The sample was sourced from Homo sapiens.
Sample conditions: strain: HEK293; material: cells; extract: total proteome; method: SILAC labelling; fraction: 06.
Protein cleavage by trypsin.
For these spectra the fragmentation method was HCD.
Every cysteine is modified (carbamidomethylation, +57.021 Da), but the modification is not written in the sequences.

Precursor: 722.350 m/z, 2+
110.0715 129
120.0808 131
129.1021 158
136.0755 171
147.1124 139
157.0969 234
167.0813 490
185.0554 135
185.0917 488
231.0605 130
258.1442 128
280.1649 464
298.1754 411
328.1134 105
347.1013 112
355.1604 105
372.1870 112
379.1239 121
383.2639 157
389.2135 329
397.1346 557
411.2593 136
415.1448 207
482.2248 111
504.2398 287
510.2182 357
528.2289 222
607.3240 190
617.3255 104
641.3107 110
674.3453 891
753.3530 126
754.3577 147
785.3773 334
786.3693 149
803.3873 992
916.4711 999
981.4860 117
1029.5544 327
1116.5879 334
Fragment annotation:
147.1124 → y1 +K
389.2135 → y3 +NQ
504.2398 → y4 +D
617.3255 → y5 +L
674.3453 → y6 +G
803.3873 → y7 +E
916.4711 → y8 +I
1029.5544 → y9 +L
1116.5879 → y10 +S
607.3240 → y11 2+ +P
231.0605 → b2 +DD
328.1134 → b3 +P
415.1448 → b4 +S
528.2289 → b5 +L
641.3107 → b6 +I
129.1021 → y1-H2O
258.1442 → y2-NH3
372.1870 → y3-NH3
785.3773 → y7-H2O
397.1346 → b4-H2O
510.2182 → b5-H2O
157.0969 → internal-PS-CO
167.0813 → internal-PS-H2O
185.0917 → internal-PS
280.1649 → internal-PSL-H2O
298.1754 → internal-PSL
411.2593 → internal-PSLI
Top candidate: DDPSLIEGLDNQK
Reliability: 0.99
Close rivals: none
PTMs: none; Molecular formula: C60H98N16O25; Intensity explained: 84%; Bond coverage: 10 of 12; Source protein: E3 ISG15--protein ligase HERC5 (HERC5, Q9UII4); Residues: 232-244; Taxon: Homo sapiens; Order not fixed by the main ion series: N11-Q12